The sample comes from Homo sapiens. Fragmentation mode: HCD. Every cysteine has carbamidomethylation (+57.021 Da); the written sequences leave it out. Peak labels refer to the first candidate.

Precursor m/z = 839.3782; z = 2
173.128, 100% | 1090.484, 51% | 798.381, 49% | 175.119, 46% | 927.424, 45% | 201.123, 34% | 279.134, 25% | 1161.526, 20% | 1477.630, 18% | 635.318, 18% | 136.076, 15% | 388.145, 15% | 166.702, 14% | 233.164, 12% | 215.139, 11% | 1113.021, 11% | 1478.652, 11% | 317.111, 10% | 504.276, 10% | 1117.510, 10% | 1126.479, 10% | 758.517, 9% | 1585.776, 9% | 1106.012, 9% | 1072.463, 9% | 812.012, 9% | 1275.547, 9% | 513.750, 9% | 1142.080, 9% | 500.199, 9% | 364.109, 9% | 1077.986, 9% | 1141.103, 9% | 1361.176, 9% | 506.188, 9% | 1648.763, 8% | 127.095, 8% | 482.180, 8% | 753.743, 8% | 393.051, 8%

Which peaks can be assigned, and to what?
immonium Y 136.076
a2 173.128
y1 175.119
b2 201.123
int LT 215.139
int SDN 317.111
int SDNA 388.145
b5-NH3 500.199
y4 504.276
y5 635.318
y6 798.381
y7 927.424
y8 1090.484
y9 1161.526
y12 1477.630

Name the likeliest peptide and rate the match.
SISDNAYQ[Deamidated]YMLTDR - confident

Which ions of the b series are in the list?
b2.